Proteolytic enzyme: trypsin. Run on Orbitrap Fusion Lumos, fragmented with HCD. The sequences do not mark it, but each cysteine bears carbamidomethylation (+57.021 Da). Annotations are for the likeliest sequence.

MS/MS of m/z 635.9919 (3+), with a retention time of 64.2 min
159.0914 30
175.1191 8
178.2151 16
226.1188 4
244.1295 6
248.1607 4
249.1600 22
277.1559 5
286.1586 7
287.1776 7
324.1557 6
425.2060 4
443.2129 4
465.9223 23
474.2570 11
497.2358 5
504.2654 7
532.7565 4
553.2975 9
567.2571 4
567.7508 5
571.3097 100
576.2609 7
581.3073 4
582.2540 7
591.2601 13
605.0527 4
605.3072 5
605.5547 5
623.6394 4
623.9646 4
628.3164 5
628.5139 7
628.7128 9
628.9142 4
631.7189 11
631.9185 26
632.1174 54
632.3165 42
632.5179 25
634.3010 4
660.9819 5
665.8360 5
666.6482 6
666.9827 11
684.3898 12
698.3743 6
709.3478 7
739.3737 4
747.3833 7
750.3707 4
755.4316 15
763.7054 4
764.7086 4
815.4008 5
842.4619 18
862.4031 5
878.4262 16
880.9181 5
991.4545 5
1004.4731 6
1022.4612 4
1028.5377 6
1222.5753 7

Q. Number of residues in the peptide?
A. Residue count: 16.

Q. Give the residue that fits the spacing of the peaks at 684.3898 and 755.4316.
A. The match is alanine (A): gap 71.0418, residue mass 71.0371.

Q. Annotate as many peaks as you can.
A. y2 +TK = 248.1607, y4 +PE = 474.2570, y5 +P = 571.3097, y5^2 = 286.1586, y6 +L = 684.3898, y7 +A = 755.4316, y8 +S = 842.4619, y9 +W = 1028.5377, b2 +YL = 277.1559, b6 = 750.3707, b7 +Q = 878.4262, b8^2 +W = 532.7565, b10 +SA = 1222.5753, y5-H2O = 553.2975, a2 = 249.1600, internal DK = 244.1295, internal PPE = 324.1557, internal PPET = 425.2060, Imm-W = 159.0914

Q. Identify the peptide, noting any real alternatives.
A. YLDKTEQWSALPPETK
Reliability: 99%

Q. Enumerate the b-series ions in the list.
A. b2, b6, b7, b8 and b10.